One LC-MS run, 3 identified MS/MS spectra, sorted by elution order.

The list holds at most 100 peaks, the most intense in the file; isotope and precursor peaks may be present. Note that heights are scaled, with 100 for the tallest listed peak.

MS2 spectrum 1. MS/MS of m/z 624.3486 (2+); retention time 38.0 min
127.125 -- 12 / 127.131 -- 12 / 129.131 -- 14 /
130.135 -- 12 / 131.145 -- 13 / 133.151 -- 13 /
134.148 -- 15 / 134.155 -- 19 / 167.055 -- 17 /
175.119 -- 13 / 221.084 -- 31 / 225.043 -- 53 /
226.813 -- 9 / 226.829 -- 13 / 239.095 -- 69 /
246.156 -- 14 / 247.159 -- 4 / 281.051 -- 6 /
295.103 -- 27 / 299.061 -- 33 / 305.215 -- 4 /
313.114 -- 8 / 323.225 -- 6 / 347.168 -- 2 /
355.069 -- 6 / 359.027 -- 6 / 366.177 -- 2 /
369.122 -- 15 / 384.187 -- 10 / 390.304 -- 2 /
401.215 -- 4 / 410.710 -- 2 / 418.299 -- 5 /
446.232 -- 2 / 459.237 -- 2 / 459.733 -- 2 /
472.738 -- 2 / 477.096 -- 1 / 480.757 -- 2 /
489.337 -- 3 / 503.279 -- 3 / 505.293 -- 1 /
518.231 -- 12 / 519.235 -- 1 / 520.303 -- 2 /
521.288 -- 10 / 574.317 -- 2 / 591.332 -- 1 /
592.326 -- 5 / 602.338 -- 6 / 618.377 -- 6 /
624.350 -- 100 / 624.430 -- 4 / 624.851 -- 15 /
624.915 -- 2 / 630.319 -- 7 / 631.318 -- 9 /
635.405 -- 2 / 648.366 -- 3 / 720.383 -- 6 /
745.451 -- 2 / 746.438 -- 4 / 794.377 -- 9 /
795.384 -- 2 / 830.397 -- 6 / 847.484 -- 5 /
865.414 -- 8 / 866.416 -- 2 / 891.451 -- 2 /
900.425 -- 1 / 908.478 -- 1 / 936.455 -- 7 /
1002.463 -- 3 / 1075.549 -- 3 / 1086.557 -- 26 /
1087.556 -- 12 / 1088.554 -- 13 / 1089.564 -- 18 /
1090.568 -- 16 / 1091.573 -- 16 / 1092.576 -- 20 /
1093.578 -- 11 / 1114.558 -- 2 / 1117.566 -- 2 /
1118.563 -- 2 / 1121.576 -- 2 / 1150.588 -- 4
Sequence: (+304.21)-LAEQTPER (90%)
Theoretical neutral mass: 1246.6842 Da | Precursor error: -1.2 ppm | Intensity explained: 33% | Bonds covered: 6 of 7 | Species: Bdellovibrio bacteriovorus | Residues the ladder does not order: P6-E7
Fragment assignments:
- precursor 2+, 624.35
- reporter ion, 134.16
- precursor 2+ 13C, 624.85
- reporter ion, 134.15
- reporter ion, 129.13
- reporter ion, 133.15
- y1, 175.12
- reporter ion, 131.15
- reporter ion, 130.14
- reporter ion, 127.13
- reporter ion, 127.13
- y3-NH3, 384.19
- y5, 630.32
- y7, 830.40
- b3, 618.38
- b5, 847.48
- b1, 418.30
- b4, 746.44
- cleaved tag, 305.22
- y3, 401.22
- b2, 489.34
- a1, 390.30
Probable second peptide in the scan: (+304.21)-TDAQNTAAYIGNGDR (3+, m/z 624.31): y3 347.17, y5 518.23, b2 521.29, b3 592.33, y6 631.32, b4 720.38, y7 794.38, y8 865.41, y9 936.46

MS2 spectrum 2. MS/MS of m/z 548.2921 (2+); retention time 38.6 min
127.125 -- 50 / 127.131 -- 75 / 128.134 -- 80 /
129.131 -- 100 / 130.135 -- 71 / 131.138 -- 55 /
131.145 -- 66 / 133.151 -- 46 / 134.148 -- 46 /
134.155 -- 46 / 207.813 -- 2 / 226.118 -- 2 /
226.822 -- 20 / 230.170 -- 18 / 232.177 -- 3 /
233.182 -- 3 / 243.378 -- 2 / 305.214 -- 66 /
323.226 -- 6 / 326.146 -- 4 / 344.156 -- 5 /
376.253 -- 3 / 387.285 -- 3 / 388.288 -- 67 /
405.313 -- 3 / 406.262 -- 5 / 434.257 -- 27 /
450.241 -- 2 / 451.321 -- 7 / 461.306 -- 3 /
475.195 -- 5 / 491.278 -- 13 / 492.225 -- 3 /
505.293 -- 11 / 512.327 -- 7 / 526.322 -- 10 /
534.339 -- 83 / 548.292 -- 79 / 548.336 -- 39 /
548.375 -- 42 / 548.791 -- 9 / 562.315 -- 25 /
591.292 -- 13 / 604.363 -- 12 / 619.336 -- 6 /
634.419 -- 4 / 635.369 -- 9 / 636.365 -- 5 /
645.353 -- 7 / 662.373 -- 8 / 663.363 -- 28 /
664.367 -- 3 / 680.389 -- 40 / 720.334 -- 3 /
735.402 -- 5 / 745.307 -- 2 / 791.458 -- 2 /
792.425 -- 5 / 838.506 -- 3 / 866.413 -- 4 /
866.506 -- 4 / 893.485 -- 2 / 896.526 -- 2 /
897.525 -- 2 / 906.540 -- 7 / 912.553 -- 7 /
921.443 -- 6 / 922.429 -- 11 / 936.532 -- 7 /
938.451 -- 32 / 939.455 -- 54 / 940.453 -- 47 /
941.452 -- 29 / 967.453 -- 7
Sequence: (+304.21)-AEVMGER (90%)
Theoretical neutral mass: 1094.5715 Da | Precursor error: -1.7 ppm | Intensity explained: 54% | Bonds covered: 5 of 6 | Species: Bdellovibrio bacteriovorus | Residues the ladder does not order: E6-R7
Fragment assignments:
- reporter ion, 129.13
- reporter ion, 128.13
- precursor 2+, 548.29
- reporter ion, 127.13
- reporter ion, 130.14
- cleaved tag, 305.21
- reporter ion, 131.15
- reporter ion, 131.14
- reporter ion, 127.13
- reporter ion, 134.16
- reporter ion, 134.15
- reporter ion, 133.15
- y5, 591.29
- b3, 604.36
- b2, 505.29
- precursor 2+ 13C, 548.79
- b4, 735.40
- y4-NH3, 475.20
- b5, 792.43
- y3-NH3, 344.16
- b1, 376.25
- y4, 492.23
- y6, 720.33

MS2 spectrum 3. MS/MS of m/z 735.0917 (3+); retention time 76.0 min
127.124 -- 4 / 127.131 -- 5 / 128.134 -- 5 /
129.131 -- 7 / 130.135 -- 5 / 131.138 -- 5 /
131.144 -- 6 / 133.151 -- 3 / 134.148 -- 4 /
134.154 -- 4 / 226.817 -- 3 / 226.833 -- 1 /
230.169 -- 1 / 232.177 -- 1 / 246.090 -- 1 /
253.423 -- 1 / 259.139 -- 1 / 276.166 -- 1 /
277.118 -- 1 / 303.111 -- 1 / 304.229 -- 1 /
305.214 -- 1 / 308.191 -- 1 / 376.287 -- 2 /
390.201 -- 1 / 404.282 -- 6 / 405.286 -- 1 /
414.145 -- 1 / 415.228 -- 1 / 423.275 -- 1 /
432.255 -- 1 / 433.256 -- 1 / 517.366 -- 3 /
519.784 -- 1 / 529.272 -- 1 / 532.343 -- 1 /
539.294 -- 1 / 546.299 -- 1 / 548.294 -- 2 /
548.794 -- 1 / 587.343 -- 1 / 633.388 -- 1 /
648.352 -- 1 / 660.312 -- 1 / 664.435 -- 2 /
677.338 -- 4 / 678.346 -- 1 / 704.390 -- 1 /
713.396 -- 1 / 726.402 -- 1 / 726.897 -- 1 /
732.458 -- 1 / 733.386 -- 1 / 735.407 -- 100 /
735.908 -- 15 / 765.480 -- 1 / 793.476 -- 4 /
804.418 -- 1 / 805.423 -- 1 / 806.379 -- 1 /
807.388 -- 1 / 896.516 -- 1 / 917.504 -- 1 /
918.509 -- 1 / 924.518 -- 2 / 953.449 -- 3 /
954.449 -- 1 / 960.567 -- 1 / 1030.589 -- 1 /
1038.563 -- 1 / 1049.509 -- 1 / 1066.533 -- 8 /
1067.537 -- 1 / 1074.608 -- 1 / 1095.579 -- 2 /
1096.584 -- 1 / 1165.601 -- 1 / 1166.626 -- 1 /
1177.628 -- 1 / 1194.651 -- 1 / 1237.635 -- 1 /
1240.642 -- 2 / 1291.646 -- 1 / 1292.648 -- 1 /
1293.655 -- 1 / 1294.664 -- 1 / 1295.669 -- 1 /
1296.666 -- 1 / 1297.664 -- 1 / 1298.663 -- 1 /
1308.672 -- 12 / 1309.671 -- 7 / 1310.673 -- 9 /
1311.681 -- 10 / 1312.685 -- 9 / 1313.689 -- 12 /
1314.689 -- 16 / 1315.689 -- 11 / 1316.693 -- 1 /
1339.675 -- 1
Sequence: (+304.21)-NLTVLDNVLIAGHQHVR (90%)
Theoretical neutral mass: 2202.2558 Da | Precursor error: -1.1 ppm | Intensity explained: 16% | Bonds covered: 9 of 16 | Species: Bdellovibrio bacteriovorus | Residues the ladder does not order: N1-L2, L5-D6, G12-R17
Fragment assignments:
- reporter ion, 129.13
- reporter ion, 131.14
- reporter ion, 131.14
- reporter ion, 127.13
- reporter ion, 130.14
- reporter ion, 128.13
- reporter ion, 134.15
- reporter ion, 127.12
- reporter ion, 134.15
- reporter ion, 133.15
- cleaved tag, 305.21
- y7, 804.42
- y9, 1030.59
- b4, 732.46
- b3, 633.39
- y8, 917.50
- y6, 733.39
- y8 13C, 918.51
- b7, 1074.61
- b6, 960.57
- b2, 532.34
- y7 13C, 805.42
Probable second peptide in the scan: (+304.21)-VLFEMNGVTR (2+, m/z 735.41): y2 276.17, y4 432.26, b2 517.37, y5 546.30, b3 664.44, y6 677.34, b4 793.48, y7 806.38, b5 924.52, y8 953.45, b6 1038.56, y9 1066.53, b7 1095.58, b8 1194.65

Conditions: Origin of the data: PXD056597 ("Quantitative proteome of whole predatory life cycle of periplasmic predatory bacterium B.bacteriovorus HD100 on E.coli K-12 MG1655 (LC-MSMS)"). The analysed material came from Bdellovibrio bacteriovorus HD100. Digested with trypsin. The peptides were measured on Orbitrap Fusion Lumos.